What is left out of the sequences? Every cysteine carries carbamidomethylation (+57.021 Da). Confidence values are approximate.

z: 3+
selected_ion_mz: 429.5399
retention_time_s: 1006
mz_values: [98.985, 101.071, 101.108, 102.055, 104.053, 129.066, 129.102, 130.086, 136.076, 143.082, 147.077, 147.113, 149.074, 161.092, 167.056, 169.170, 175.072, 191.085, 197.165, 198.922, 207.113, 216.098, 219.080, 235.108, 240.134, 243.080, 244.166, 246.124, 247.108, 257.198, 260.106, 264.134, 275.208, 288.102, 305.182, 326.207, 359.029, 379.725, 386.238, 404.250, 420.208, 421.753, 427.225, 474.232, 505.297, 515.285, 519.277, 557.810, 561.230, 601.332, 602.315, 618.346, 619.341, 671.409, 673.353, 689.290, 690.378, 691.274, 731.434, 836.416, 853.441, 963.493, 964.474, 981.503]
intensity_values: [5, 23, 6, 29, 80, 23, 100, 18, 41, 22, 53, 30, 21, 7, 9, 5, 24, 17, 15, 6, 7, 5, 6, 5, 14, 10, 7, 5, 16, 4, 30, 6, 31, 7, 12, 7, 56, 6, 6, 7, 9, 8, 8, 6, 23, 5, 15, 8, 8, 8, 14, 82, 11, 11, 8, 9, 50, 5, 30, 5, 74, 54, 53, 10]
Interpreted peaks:
147.11 → y1
275.21 → y2
404.25 → y3
505.30 → y4
619.34 → y5
690.38 → y6
853.44 → y7
427.23 → y7++
981.50 → y8
175.07 → b2
129.10 → y1-H2O
130.09 → y1-NH3
257.20 → y2-H2O
386.24 → y3-H2O
601.33 → y5-H2O
602.32 → y5-NH3
673.35 → y6-NH3
836.42 → y7-NH3
963.49 → y8-H2O
964.47 → y8-NH3
288.10 → b3-H2O
147.08 → a2
191.09 → int. SM-CO
207.11 → int. YA-CO
216.10 → int. NT
219.08 → int. SM
235.11 → int. YA
260.11 → int. MQ
101.07 → Imm-Q
101.11 → Imm-K
102.06 → Imm-E
104.05 → Imm-M
136.08 → Imm-Y
Peptide call: SSMQYANTEKK (0.99)
Modifications: none | Chemical formula: C53H87N15O20S | Monoisotopic mass: 1285.5973 Da | Mass error: +0.5 ppm | Share of listed intensity explained: 66% | Bonds covered: 9 of 10 | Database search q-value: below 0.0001 | Order not fixed by the main ion series: none
Probable second peptide in the scan: KIVVDSAK (2+), giving y3 305.18, y4 420.21, y5 519.28, y6 618.35, y7 731.43

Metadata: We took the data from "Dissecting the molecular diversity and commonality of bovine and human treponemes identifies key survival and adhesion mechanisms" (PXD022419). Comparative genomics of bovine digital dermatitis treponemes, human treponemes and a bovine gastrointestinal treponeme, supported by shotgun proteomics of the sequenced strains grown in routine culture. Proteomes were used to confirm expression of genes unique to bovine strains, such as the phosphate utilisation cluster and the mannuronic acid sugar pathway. Sample details: organism: Treponema phagedenis; material: cell pellet. The digest was prepared with trypsin. Analysis was carried out on Q Exactive.